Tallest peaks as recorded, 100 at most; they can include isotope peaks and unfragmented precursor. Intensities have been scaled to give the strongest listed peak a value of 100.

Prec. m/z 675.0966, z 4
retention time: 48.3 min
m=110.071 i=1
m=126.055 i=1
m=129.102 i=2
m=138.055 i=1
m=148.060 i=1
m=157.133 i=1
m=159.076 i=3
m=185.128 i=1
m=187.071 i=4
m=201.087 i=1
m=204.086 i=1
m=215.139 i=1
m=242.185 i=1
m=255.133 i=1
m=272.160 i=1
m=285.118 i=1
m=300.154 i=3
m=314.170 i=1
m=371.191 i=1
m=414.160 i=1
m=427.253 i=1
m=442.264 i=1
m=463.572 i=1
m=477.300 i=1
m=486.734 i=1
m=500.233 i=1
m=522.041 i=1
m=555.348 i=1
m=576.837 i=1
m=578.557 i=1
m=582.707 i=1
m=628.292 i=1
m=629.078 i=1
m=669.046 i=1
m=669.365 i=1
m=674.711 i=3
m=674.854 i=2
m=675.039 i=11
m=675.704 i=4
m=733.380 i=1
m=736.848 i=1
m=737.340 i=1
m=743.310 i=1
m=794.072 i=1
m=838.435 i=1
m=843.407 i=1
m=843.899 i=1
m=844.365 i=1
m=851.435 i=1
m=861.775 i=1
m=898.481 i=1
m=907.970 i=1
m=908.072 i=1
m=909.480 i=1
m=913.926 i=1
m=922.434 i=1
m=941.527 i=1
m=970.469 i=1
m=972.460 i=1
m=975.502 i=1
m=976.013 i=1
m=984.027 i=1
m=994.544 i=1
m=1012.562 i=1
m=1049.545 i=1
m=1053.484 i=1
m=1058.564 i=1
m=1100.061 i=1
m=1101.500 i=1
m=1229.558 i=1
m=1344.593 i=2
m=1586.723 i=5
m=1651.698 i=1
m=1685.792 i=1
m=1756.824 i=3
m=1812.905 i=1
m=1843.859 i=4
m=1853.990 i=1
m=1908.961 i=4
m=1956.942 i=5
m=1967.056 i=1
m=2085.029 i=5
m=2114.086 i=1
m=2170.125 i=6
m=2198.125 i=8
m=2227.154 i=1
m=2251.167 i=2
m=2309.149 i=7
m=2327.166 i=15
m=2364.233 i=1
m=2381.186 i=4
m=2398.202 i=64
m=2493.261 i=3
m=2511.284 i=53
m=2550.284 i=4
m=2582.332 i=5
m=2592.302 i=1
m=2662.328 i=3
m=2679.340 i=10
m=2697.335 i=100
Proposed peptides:
#1 DALAELKLSAVNKDQEKTDTLEHE (confidence 0.99)
PTMs: none; Elemental formula: C114H189N31O44; Calculated monoisotopic mass: 2696.3505 Da; Backbone bonds with an ion: 21 of 23; Taxon: Bos taurus; Neutral mass: 2696.357 Da; Order not shown by the fragments: T18-D19, T20-L21
Annotated peaks:
- y1 +E, 148.060
- y2 +H, 285.118
- y3 +E, 414.160
- y5 +TL, 628.292
- y7 +TD, 844.365
- y8 +K, 972.460
- y8++, 486.734
- y9 +E, 1101.500
- y10 +Q, 1229.558
- y11 +D, 1344.593
- y12++ +K, 736.848
- y13 +N, 1586.723
- y14 +V, 1685.792
- y14++, 843.407
- y15 +A, 1756.824
- y16 +S, 1843.859
- y16++, 922.434
- y17 +L, 1956.942
- y18 +K, 2085.029
- y19 +L, 2198.125
- y19+++, 733.380
- y20 +E, 2327.166
- y21 +A, 2398.202
- y22 +L, 2511.284
- y23 +A, 2582.332
- b2 +DA, 187.071
- b3 +L, 300.154
- b4 +A, 371.191
- b5 +E, 500.233
- b9, 941.527
- b10 +A, 1012.562
- b17, 1853.990
- b23, 2550.284
- y16-NH3++, 913.926
- y17-NH3++, 970.469
- y20-H2O, 2309.149
- y21-NH3, 2381.186
- y22-H2O, 2493.261
- b10-H2O, 994.544
- a2, 159.076
- a3, 272.160
- p, 2697.335
- int(AL-CO), 157.133
- int(AL), 185.128
- int(AE), 201.087
- int(TL), 215.139
- int(LK), 242.185
- int(LAE), 314.170
- int(LAEL), 427.253
- int(AELK), 442.264
- imm(H), 110.071

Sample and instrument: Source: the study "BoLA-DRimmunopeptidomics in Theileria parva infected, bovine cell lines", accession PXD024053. The material is from Bos taurus. Measurement was carried out with no protease digestion.